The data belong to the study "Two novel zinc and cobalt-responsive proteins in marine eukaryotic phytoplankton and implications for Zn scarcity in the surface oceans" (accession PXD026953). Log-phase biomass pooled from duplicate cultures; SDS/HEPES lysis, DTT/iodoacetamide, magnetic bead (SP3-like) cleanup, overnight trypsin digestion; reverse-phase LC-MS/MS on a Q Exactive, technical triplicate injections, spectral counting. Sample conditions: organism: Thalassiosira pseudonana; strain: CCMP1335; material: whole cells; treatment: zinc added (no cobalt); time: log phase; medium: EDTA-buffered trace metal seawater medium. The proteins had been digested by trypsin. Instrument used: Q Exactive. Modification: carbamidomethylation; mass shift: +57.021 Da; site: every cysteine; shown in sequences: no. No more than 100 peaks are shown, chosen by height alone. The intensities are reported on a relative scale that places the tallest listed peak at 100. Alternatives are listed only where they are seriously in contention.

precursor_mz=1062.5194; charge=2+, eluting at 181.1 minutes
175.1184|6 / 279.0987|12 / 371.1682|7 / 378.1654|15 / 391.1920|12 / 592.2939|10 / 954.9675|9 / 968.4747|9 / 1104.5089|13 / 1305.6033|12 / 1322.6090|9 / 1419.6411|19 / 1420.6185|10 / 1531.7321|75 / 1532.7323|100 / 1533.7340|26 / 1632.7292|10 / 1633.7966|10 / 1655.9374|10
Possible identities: {"YDVLTPLAKCLTQ(deam)ESGDGR": "75%", "something unlisted": "25%"}
Neutral mass: 2123.024 Da
Identified fragments: y1 175.12, y12 1322.61, y14 1532.73, b2 279.10, b3 378.17, b5 592.29, b14 1633.80, y14 iso1 1533.73